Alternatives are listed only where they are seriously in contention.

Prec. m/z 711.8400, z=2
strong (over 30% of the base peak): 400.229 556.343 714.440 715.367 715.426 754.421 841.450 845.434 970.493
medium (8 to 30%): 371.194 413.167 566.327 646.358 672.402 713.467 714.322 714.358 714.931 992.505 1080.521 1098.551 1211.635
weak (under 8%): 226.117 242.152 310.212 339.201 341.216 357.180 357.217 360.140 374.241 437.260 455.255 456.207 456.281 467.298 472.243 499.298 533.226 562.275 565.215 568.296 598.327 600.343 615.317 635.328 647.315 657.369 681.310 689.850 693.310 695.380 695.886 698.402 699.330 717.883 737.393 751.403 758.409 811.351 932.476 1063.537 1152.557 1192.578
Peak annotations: y(8) at 845.434, y(9) +F at 992.505, y(10) +A at 1063.537, y(11) +E at 1192.578, y(12)²⁺ +T at 647.315, b(3) +ETE at 360.140, b(4)-H2O at 413.167
Match: ETEAFPNSTEGLK
Assignment confidence: 0.90
Elemental formula: C61H95N15O24; Explained intensity: 11%; Backbone bonds with an ion: 5 of 12; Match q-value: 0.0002; Neutral mass: 1421.665 Da

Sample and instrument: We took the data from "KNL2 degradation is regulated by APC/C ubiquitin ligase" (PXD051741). The sample was taken from Arabidopsis thaliana. Conditions of this sample: extract: IgG bead affinity purification, in-gel tryptic digest. The enzyme used for digestion was trypsin. Spectrometer: maXis.